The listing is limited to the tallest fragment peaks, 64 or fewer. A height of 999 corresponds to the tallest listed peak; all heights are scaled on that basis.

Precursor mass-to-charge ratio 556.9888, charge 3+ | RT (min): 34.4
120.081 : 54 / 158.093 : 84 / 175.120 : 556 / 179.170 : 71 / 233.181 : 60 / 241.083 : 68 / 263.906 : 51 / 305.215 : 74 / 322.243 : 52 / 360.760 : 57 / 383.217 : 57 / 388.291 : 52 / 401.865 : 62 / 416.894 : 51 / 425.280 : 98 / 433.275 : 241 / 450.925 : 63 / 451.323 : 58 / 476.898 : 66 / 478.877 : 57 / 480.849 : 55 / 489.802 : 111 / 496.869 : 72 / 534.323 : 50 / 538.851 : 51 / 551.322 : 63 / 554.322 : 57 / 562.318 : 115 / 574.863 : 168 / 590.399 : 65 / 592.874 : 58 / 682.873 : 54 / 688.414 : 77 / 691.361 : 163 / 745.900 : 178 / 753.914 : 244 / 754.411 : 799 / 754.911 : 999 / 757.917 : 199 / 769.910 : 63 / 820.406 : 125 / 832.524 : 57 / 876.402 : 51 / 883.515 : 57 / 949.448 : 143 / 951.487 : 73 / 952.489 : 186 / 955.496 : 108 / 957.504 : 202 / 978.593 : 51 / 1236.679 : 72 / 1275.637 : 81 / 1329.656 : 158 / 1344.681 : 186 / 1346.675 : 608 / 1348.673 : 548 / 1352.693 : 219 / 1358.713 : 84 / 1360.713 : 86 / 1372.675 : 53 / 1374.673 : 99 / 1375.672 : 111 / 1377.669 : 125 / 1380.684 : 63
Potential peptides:
#1 [TMTpro]-QEEEEIK[TMTpro]R [99%]
Modified residues: a TMTpro tag on the N-terminus and a TMTpro tag on K7 | Calculated monoisotopic mass: 1667.9339 Da | Intensity explained: 23% | Cleavages seen: 6 of 7 | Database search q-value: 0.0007 | Source protein: IQ motif and SEC7 domain-containing protein 2 (Iqsec2, Q5DU25) | Taxon: Mus musculus | Order not fixed by the main ion series: I6-K7
Peak annotations:
- 175.120: y1
- 360.760: y3++
- 425.280: y4++
- 978.593: y5
- 489.802: y5++
- 554.322: y6++
- 1236.679: y7
- 433.275: b1
- 562.318: b2
- 691.361: b3
- 820.406: b4
- 949.448: b5
- 158.093: y1-NH3
- 590.399: y2-NH3
- 832.524: y4-NH3
- 534.323: a2
- 305.215: cleaved tag

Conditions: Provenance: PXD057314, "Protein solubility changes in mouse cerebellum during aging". The sample analysed here came from Mus musculus. Sample conditions: run type: fraction series; material: cerebellum; fraction: 30. Digestion protease: trypsin. Fragmentation: HCD; instrument: Orbitrap Exploris 480.